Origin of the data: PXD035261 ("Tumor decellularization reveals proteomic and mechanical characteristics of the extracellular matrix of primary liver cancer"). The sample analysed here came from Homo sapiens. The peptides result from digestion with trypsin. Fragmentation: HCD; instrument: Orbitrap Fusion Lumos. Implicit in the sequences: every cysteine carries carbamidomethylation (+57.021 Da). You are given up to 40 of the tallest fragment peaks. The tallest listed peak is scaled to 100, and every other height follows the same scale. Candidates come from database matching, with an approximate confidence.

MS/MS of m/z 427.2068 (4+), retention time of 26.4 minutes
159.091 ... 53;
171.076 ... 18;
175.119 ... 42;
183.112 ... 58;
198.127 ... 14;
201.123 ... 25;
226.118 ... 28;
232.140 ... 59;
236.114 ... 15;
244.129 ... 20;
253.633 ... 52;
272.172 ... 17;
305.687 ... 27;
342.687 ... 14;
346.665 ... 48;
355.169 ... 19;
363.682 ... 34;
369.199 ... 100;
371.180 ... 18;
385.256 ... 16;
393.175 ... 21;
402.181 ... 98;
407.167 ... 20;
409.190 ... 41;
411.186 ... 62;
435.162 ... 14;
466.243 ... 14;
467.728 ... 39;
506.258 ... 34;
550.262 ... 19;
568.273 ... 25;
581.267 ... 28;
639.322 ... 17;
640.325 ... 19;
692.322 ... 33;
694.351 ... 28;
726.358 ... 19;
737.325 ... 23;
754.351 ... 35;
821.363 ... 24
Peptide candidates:
1. EVDKNWLEGEHHGR (0.99)
Mods: none | Calculated mass: 1704.7968 Da | Precursor mass error: +0.7 ppm | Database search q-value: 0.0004 | Source protein: Vinexin (SORBS3, O60504)
What each peak is: 369.199 y3+; 402.181 y7-H2O++; 411.186 y7++; 232.140 y2+; 159.091 immonium W; 253.633 y4++; 346.665 y6++; 175.119 y1+; 467.728 y8++; 754.351 b6-H2O+; 506.258 y4+; 692.322 y6+; 201.123 a2+; 568.273 b5-H2O+; 821.363 y7+; 244.129 int(DK)